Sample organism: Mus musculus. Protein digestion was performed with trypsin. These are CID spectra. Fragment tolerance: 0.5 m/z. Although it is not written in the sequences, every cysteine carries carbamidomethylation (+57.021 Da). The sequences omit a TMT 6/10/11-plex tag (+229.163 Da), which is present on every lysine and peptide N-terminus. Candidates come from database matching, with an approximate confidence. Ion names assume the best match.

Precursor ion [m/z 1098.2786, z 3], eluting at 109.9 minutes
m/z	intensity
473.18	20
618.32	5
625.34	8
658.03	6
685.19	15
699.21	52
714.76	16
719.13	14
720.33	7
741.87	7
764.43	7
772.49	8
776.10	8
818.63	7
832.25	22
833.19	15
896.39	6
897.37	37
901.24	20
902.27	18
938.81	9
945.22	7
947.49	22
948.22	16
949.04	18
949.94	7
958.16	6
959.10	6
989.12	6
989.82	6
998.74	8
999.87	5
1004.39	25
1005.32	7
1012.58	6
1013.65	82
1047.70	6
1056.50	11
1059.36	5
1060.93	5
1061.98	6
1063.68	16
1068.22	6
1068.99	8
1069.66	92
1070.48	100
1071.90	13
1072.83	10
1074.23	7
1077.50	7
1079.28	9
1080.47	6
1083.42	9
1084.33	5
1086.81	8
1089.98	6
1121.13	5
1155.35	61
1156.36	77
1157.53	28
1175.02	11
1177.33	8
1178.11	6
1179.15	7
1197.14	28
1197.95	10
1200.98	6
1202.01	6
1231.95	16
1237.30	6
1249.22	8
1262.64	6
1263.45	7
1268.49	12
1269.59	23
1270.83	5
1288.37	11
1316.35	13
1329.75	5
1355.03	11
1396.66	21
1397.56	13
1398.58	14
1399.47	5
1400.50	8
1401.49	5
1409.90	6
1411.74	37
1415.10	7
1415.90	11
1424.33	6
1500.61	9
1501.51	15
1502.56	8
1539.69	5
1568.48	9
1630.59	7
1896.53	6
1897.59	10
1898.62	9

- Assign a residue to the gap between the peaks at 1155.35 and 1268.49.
  Subtraction gives 113.14, which matches the residue mass of leucine or isoleucine (L/I) (113.08).

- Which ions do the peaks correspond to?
  618.32: y6; 719.13: y7; 832.25: y8; 945.22: y9; 473.18: y9^2; 1155.35: y11; 1268.49: y12; 1500.61: y14; 949.04: y18^2; 1197.14: y23^2; 901.24: b4; 625.34: b8^2; 1396.66: b9; 699.21: b9^2; 897.37: b13^2; 947.49: b14^2; 1069.66: b16^2; 1175.02: b18^2; 1013.65: y19-H2O^2; 1077.50: b6-H2O; 938.81: b14-NH3^2 or b14-H2O^2; 1004.39: b15-NH3^2 or b15-H2O^2; 720.33: y7 isotope; 1397.56: b9 isotope

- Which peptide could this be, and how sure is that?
  1) CGPKPPPGFPGLETMLPLLLTAVSEGR (prob. 0.99)